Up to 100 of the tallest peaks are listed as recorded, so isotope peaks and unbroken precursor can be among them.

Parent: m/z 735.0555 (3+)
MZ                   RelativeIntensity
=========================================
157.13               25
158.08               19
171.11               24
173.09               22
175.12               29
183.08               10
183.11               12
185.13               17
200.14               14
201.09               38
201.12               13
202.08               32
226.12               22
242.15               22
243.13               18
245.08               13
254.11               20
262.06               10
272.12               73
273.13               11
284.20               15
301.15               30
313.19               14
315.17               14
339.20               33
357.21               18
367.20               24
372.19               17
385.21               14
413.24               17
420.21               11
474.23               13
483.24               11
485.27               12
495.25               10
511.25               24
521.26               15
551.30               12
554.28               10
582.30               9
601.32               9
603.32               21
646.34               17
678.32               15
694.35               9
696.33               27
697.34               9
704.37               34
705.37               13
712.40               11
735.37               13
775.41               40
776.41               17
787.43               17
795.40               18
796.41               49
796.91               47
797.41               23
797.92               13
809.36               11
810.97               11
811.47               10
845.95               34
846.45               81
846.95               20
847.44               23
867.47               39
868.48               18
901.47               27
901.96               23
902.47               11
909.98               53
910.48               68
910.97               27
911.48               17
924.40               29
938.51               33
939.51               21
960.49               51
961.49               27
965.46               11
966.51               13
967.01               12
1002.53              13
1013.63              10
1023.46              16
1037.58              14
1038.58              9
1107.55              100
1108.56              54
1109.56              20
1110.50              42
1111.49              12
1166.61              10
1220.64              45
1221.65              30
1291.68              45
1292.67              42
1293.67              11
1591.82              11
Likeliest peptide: EAAIQVSNVAIFNAATGK[Carbamidomethyl]ADR [70%]
Neutral mass: 2202.145 Da
Fragment assignments: int AI-CO (157.13); int VA (171.11); a2 (173.09); y1 (175.12); b2-H2O (183.08); int AI (185.13); b2 (201.09); int SN (202.08); int IQ (242.15); b3-H2O (254.11); b3 (272.12); b3 13C (273.13); int VAI (284.20); int VSN (301.15); int AIQ (313.19); int QVS (315.17); a4 (357.21); b4-H2O (367.20); int K[Carbamidomethyl]AD (372.19); b4 (385.21); b5-H2O (495.25); y10^2+ (554.28); y5 (603.32); y12^2+ (646.34); y6 (704.37); y6 13C (705.37); y7 (775.41); y7 13C (776.41); b8-H2O (795.40); y15^2+ (796.41); y15^2+ 13C (796.91); y15^2+ 13C2 (797.41); y16^2+ (845.95); y8 (846.45); y8 13C (847.44); y17-NH3^2+ (901.47); y17^2+ (909.98); y17^2+ 13C (910.48); y17^2+ 13C2 (910.97); y17^2+ 13C3 (911.48); y9 (960.49); y9 13C (961.49); y18^2+ (966.51); y18^2+ 13C (967.01); y10 (1107.55); y10 13C (1108.56); y10 13C2 (1109.56); y11 (1220.64); y11 13C (1221.65); y12 (1291.68); y12 13C (1292.67); y12 13C2 (1293.67); y15 (1591.82)

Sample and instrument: The sample: method: data-dependent acquisition. Digest: trypsin. Tandem mass spectra were obtained by HCD.